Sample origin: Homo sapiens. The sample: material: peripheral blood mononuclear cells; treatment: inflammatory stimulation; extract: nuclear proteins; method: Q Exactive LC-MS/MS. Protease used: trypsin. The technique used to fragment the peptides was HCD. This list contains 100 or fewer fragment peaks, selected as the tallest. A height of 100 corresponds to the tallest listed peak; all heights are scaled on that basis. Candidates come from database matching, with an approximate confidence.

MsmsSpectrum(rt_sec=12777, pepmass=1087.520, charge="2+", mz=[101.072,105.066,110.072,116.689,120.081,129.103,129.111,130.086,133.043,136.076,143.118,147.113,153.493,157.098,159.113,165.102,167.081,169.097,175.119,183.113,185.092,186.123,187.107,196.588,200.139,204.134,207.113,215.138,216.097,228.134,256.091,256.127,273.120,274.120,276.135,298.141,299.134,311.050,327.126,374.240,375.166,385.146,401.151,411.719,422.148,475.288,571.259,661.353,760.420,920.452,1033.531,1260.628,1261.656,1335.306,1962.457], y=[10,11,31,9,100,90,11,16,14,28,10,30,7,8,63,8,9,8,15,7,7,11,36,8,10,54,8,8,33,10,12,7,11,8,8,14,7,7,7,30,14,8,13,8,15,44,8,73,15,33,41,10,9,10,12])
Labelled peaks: 147.113: y1, 204.134: y2, 374.240: y4, 475.288: y5, 661.353: y7, 760.420: y8, 920.452: y9, 1033.531: y10, 1261.656: y12, 187.107: b2, 129.103: y1-H2O, 130.086: y1-NH3, 186.123: y2-H2O, 169.097: b2-H2O, 256.127: b3-H2O, 159.113: a2, 157.098: int(VG), 216.097: int(SQ), 228.134: int(GLG), 273.120: int(SQG), 274.120: int(LC[Carbamidomethyl]), 101.072: immonium Q, 120.081: immonium F, 133.043: immonium C(cam)
Candidates:
1) SVSQGFC[Carbamidomethyl]FN[Deamidated]ILC[Carbamidomethyl]VGETGLGK | favoured
2) SVSQ[Deamidated]GFC[Carbamidomethyl]FNILC[Carbamidomethyl]VGETGLGK | outside chance
3) SVSQGFC[Carbamidomethyl]FNILC[Carbamidomethyl]VGETGLGK via the M+1 peak | outside chance
Source protein: Septin-6 (SEPTIN6, Q14141)
Protein positions: 36-55